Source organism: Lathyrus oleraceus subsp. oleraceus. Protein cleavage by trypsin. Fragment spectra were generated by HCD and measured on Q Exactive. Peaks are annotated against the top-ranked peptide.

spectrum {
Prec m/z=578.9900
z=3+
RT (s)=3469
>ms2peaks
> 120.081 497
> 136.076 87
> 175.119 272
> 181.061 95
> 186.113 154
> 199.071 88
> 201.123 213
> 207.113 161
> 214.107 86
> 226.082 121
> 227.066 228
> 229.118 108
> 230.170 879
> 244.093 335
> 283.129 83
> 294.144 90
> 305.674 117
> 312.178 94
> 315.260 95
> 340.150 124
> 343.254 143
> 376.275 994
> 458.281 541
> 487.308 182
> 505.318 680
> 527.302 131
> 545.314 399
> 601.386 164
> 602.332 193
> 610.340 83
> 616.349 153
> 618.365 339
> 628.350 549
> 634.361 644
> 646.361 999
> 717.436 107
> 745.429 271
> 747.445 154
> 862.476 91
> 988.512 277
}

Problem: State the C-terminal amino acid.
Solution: Lysine, symbol K.

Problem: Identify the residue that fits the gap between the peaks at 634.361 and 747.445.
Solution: It works out to 113.084, which fits leucine or isoleucine (L/I) (residue mass 113.084).

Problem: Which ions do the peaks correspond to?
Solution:
646.361 → b4
376.275 → y1
230.170 → whole tag
505.318 → y2
634.361 → y3
628.350 → b4-H2O
458.281 → b2
545.314 → b3
618.365 → a4
244.093 → internal-QD
988.512 → b7
745.429 → b5
201.123 → internal-TV
487.308 → y2-H2O
747.445 → y4
616.349 → y3-H2O
343.254 → b1
527.302 → b3-H2O
229.118 → internal-DL
717.436 → a5
315.260 → a1
862.476 → y5

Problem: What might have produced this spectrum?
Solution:
1) [TMT6plex]-LDSTVQDLEEK[TMT6plex] | very high

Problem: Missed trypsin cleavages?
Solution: None present.

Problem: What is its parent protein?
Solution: Prefoldin subunit 6 (KIW84_022649, A0A9D4YBQ3, Pisum sativum), residues 94 to 104.

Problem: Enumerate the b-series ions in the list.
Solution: b1, b2, b3, b4, b5 and b7.

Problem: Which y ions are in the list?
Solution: y1, y2, y3, y4 and y5.